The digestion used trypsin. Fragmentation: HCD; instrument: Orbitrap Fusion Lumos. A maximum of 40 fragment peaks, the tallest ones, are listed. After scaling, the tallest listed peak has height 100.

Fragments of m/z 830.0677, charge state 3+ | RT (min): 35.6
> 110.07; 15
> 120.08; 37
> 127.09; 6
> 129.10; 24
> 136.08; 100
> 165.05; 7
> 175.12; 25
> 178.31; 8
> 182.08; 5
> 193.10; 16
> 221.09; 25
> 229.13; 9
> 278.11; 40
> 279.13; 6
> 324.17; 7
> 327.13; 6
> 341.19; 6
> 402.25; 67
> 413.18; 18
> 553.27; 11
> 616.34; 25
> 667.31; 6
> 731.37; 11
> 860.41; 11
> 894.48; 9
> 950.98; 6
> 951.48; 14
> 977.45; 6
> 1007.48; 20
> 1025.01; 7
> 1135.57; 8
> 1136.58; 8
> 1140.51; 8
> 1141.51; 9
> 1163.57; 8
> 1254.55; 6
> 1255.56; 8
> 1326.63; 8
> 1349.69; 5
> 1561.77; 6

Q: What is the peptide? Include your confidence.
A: YGGYFPSRPDNVKFEDVDGVAR
Est. probability: 0.99

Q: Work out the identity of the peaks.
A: 175.12 y1 +R; 402.25 y4 +GVA; 616.34 y6 +VD; 731.37 y7 +D; 860.41 y8 +E; 1007.48 y9 +F; 1135.57 y10 +K; 950.98 y17++; 221.09 b2 +YG; 278.11 b3 +G; 1140.51 b10; 1254.55 b11 +N; 229.13 y2-NH3; 193.10 a2; 327.13 PDN internal; 341.19 PSR internal; 553.27 PSRPD internal; 667.31 PSRPDN internal; 120.08 F immonium; 136.08 Y immonium; 1136.58 y10 isotope; 1141.51 b10 isotope; 1255.56 b11 isotope

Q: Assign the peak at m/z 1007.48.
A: At m/z 1007.48 the ion is y9, which denotes the last 9 residues (FEDVDGVAR), charge 1+.